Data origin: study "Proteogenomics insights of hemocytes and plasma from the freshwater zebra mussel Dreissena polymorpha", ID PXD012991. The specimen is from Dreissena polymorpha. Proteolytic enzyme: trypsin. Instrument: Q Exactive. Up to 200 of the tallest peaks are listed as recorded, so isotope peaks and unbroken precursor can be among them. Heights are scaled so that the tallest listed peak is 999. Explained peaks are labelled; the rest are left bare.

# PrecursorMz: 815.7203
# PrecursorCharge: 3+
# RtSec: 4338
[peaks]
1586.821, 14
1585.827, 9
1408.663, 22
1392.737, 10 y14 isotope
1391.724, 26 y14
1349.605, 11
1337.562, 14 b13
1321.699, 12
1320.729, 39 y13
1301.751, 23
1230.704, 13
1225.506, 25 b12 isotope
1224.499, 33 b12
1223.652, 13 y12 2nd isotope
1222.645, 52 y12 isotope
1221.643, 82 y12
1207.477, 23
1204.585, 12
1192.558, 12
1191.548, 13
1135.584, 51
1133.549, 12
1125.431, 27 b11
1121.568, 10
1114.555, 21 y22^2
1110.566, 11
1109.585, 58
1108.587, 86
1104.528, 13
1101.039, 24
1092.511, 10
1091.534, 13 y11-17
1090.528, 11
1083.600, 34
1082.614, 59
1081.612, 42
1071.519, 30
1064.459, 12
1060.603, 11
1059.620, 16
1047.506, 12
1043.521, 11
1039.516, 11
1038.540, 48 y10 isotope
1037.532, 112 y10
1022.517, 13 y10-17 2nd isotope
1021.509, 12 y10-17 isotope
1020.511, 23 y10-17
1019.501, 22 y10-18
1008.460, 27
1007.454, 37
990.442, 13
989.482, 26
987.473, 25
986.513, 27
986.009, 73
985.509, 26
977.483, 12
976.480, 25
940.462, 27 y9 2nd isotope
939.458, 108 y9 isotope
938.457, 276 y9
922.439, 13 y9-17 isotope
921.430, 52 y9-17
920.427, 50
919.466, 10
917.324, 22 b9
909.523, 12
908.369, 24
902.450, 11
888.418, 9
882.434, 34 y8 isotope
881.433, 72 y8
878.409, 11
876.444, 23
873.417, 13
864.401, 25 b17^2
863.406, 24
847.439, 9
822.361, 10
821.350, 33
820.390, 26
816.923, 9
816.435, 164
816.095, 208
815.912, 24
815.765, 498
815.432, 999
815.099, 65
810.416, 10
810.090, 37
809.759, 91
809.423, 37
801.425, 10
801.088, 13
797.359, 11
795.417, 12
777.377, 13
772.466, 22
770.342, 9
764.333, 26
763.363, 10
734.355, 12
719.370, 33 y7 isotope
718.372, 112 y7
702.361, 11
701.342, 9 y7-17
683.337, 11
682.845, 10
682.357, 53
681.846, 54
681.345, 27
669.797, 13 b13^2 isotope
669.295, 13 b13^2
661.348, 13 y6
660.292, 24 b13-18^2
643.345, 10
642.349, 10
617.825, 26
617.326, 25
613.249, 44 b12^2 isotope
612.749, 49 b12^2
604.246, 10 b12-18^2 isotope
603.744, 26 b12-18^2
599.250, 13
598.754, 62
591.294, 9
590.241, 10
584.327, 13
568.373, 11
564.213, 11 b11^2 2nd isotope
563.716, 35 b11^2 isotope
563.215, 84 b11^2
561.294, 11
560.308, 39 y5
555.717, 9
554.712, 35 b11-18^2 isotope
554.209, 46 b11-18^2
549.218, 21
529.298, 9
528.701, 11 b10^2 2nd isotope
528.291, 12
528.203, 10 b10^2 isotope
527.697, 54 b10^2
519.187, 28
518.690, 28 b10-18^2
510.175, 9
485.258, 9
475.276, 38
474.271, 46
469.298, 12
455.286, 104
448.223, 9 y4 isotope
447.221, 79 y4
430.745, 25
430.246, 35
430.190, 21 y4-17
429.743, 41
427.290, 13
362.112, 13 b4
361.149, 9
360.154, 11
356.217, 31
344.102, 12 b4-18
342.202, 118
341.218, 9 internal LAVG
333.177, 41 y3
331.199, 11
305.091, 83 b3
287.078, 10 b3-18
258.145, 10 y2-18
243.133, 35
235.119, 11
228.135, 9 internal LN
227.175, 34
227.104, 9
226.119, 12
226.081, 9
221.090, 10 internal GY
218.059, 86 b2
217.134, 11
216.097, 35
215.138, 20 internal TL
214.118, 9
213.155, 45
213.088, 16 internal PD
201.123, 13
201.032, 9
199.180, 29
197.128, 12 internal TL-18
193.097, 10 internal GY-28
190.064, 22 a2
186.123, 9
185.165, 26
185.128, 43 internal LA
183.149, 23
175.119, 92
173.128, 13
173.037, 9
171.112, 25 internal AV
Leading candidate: C(cam)GSGPDDLDHAVLAVGYGTLNGEK, 99%
PTMs: carbamidomethylation on C1
Molecular formula: C103H161N29O38S
Theoretical neutral mass: 2444.1278 Da
Share of listed intensity explained: 33%
Bond coverage: 16 of 23
Source protein: Counting factor associated protein D (DPMN_137614, A0A9D4JHU1)
Location: 491-514
Protein's organism: Dreissena polymorpha